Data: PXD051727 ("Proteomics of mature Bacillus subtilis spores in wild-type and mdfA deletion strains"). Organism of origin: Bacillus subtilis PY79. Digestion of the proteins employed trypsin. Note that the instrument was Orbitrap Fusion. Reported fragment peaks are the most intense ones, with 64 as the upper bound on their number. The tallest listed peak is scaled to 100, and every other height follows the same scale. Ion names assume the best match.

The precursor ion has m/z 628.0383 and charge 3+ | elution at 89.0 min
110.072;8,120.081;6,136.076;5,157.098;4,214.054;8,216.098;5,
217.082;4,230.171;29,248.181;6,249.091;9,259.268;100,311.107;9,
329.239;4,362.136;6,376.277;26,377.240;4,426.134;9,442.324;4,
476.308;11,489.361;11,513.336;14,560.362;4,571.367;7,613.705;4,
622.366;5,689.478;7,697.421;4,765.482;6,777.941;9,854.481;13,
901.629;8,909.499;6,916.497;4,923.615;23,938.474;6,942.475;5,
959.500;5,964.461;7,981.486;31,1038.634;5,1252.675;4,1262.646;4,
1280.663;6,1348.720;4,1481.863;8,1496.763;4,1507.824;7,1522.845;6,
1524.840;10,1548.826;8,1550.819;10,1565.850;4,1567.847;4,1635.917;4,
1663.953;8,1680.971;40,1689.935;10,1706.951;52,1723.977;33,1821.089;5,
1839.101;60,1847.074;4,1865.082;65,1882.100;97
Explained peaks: nothing assigned
Proposed peptide: no reliable match